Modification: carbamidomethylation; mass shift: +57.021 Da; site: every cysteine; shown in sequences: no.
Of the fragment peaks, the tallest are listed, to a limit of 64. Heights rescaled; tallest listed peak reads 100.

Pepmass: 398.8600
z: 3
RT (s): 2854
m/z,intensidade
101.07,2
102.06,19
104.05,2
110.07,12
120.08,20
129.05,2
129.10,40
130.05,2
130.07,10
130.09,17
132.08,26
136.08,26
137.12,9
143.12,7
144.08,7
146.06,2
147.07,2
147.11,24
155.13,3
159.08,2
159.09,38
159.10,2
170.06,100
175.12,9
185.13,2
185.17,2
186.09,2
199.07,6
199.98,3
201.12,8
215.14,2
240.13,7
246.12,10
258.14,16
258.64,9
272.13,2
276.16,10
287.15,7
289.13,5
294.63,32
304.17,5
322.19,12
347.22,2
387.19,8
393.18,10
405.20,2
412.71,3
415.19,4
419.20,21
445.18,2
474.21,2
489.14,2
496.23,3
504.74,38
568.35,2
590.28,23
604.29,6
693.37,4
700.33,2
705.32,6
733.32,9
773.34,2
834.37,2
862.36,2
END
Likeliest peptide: WFRN[Deamidated]GQEEK
Confidence in the match: fairly high
Modified residues: deamidation on N4; Formula: C53H75N15O17; Calculated mass: 1193.5465 Da; Precursor mass error: +9.7 ppm; Bonds covered: 5 of 8; Precursor neutral mass: 1193.558 Da; Order taken from the database: F2-N4, G5-Q6
Annotation: y1 +K (147.11), y2 +E (276.16), y3 +E (405.20), y5 +GQ (590.28), y8++ +FRN[Deamidated] (504.74), y1-H2O (129.10), y1-NH3 (130.09), y2-H2O (258.14), y3-H2O (387.19), y8-NH3++ (496.23), b4-NH3++ (294.63), b6-NH3 (773.34), precursor-NH3+++ (393.18), int(FRN[Deamidated]) (419.20), imm(Q) (101.07), imm(E) (102.06), imm(F) (120.08), imm(W) (159.09)

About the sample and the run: The sample was sourced from Homo sapiens. Conditions of this sample: material: prostate tissue, FFPE radical prostatectomy; method: Super-SILAC spike-in standard, Q Exactive; extract: whole cell protein extract, FASP digest, SAX fractionation. enzyme=trypsin. The technique used to fragment the peptides was HCD.